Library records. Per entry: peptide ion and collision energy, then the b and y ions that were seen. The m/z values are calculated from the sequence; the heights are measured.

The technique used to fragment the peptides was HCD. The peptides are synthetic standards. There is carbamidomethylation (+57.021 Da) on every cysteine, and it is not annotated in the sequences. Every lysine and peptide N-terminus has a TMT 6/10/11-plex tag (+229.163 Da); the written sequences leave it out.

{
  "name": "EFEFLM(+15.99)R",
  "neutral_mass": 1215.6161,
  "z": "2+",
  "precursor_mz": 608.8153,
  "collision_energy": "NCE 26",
  "peaks": [[175.1190,1000,"y(1)"],[359.2128,667,"b(1)"],[582.3068,333,"y(4)"],[635.3238,1000,"b(3)"],[782.3922,1000,"b(4)"],[895.4763,1000,"b(5)"]]
}

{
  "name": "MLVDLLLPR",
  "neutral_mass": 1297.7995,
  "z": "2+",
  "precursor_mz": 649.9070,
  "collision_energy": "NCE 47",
  "peaks": [[175.1190,340,"y(1)"],[272.1717,520,"y(2)"],[361.2107,520,"b(1)"],[385.2558,90,"y(3)"],[474.2948,340,"b(2)"],[498.3398,60,"y(4)"],[573.3632,120,"b(3)"],[611.4239,410,"y(5)"],[688.3901,1000,"b(4)"],[726.4509,40,"y(6)"],[801.4742,240,"b(5)"],[825.5193,20,"y(7)"],[914.5582,50,"b(6)"],[938.6033,30,"y(8)"]]
}

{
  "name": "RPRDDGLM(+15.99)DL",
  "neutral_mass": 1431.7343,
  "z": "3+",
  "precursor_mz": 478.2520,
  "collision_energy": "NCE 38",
  "peaks": [[132.1019,450,"y(1)"],[193.6393,50,"b(1)^2"],[247.1288,333,"y(2)"],[320.2162,200,"b(3)^2"],[377.7297,400,"b(4)^2"],[394.1642,50,"y(3)"],[435.2432,883,"b(5)^2"],[463.7539,700,"b(6)^2"],[520.2960,1000,"b(7)^2"],[593.8137,133,"b(8)^2"],[651.3271,150,"b(9)^2"]]
}

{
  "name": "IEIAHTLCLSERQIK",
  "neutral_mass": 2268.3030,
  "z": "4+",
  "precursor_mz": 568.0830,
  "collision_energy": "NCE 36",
  "peaks": [[343.2543,167,"b(1)"],[376.2757,333,"y(1)"],[387.2634,104,"y(4)^2"],[397.2421,271,"b(5)^2"],[447.7660,208,"b(6)^2"],[472.2969,375,"b(2)"],[489.3598,104,"y(2)"],[495.3007,188,"y(6)^2"],[504.3080,42,"b(7)^2"],[538.6380,104,"y(11)^3"],[551.8427,188,"y(7)^2"],[585.3809,438,"b(3)"],[617.4184,83,"y(3)"],[631.8580,646,"y(8)^2"],[656.4180,1000,"b(4)"],[688.4001,771,"y(9)^2"],[738.9240,979,"y(10)^2"],[793.4769,62,"b(5)"],[807.4534,146,"y(11)^2"],[842.9719,62,"y(12)^2"]]
}

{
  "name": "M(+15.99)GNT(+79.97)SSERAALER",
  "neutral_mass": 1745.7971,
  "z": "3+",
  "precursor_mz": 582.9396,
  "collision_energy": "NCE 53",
  "peaks": [[175.1190,1000,"y(1)"],[304.1616,100,"y(2)"],[358.2141,100,"y(6)^2"],[377.2056,20,"b(1)"],[417.2456,130,"y(3)"],[422.7354,50,"y(7)^2"],[434.2271,20,"b(2)"],[466.2514,50,"y(8)^2"],[488.2827,250,"y(4)"],[509.7674,40,"y(9)^2"],[548.2700,20,"b(3)"],[559.3198,340,"y(5)"]]
}

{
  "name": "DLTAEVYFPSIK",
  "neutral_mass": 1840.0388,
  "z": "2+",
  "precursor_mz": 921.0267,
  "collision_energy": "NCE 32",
  "peaks": [[345.1971,280,"b(1)"],[376.2757,430,"y(1)"],[458.2812,210,"b(2)"],[489.3598,110,"y(2)"],[559.3289,230,"b(3)"],[576.3918,50,"y(3)"],[630.3660,210,"b(4)"],[673.4446,1000,"y(4)"],[759.4086,570,"b(5)"],[820.5130,350,"y(5)"],[858.4770,530,"b(6)"],[983.5764,350,"y(6)"],[1021.5403,480,"b(7)"],[1082.6448,170,"y(7)"],[1168.6088,370,"b(8)"],[1211.6874,100,"y(8)"],[1282.7245,100,"y(9)"],[1352.6936,30,"b(10)"],[1383.7721,80,"y(10)"],[1465.7776,20,"b(11)"],[1496.8562,40,"y(11)"]]
}

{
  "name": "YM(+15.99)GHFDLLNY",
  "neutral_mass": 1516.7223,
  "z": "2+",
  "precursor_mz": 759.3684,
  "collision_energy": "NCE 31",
  "peaks": [[296.1241,30,"y(2)"],[409.2082,20,"y(3)"],[441.2125,40,"b(5)^2"],[498.7260,1000,"b(6)^2"],[555.2680,290,"b(7)^2"],[597.2904,20,"b(3)"],[611.8101,50,"b(8)^2"],[637.3192,70,"y(5)"],[668.8315,30,"b(9)^2"],[734.3493,50,"b(4)"],[881.4177,10,"b(5)"],[996.4446,30,"b(6)"],[1109.5287,20,"b(7)"],[1222.6128,10,"b(8)"]]
}

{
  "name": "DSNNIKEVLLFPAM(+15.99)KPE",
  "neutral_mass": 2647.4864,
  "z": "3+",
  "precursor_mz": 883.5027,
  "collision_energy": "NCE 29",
  "peaks": [[245.1132,71,"y(2)"],[345.1971,71,"b(1)"],[459.2518,143,"y(6)^2"],[532.7860,48,"y(7)^2"],[565.8322,95,"b(6)^2"],[602.3711,71,"y(3)"],[630.3535,214,"b(7)^2"],[679.8876,405,"b(8)^2"],[736.4297,690,"b(9)^2"],[773.3991,24,"b(5)"],[792.9717,976,"b(10)^2"],[866.5059,1000,"b(11)^2"],[917.4964,405,"y(6)"],[950.5508,48,"b(13)^2"],[1064.5648,167,"y(7)"],[1177.6488,71,"y(8)"]]
}

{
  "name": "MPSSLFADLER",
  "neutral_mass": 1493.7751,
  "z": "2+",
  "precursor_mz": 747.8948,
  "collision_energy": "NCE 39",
  "peaks": [[175.1190,670,"y(1)"],[304.1616,60,"y(2)"],[361.2107,980,"b(1)"],[417.2456,1000,"y(3)"],[458.2635,30,"b(2)"],[532.2725,100,"y(4)"],[545.2955,50,"b(3)"],[603.3097,100,"y(5)"],[632.3275,190,"b(4)"],[745.4116,280,"b(5)"],[750.3781,80,"y(6)"],[863.4622,40,"y(7)"],[892.4800,90,"b(6)"],[950.4942,60,"y(8)"],[963.5171,40,"b(7)"],[1037.5262,70,"y(9)"],[1078.5441,260,"b(8)"],[1134.5790,740,"y(10)"],[1191.6281,30,"b(9)"],[1320.6707,60,"b(10)"]]
}

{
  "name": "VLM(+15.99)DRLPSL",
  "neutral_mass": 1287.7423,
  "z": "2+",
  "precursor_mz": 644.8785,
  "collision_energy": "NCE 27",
  "peaks": [[219.1339,40,"y(2)"],[316.1867,790,"y(3)"],[329.2386,630,"b(1)"],[429.2708,100,"y(4)"],[430.7467,440,"b(5)^2"],[442.3227,160,"b(2)"],[487.2887,640,"b(6)^2"],[535.8151,100,"b(7)^2"],[579.3311,240,"b(8)^2"],[585.3719,1000,"y(5)"],[589.3581,90,"b(3)"],[700.3988,80,"y(6)"],[704.3850,570,"b(4)"],[847.4342,80,"y(7)"],[960.5182,220,"y(8)"]]
}

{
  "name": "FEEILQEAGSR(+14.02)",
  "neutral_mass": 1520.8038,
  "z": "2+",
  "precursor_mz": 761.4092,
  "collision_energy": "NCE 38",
  "peaks": [[189.1346,690,"y(1)"],[276.1666,50,"y(2)"],[333.1881,110,"y(3)"],[377.2386,490,"b(1)"],[404.2252,730,"y(4)"],[506.2812,540,"b(2)"],[533.2678,140,"y(5)"],[635.3238,1000,"b(3)"],[661.3264,190,"y(6)"],[748.4079,990,"b(4)"],[774.4105,280,"y(7)"],[861.4919,580,"b(5)"],[887.4945,220,"y(8)"],[989.5505,290,"b(6)"],[1016.5371,230,"y(9)"],[1118.5931,190,"b(7)"],[1145.5797,260,"y(10)"],[1189.6302,70,"b(8)"],[1246.6517,50,"b(9)"],[1333.6837,40,"b(10)"]]
}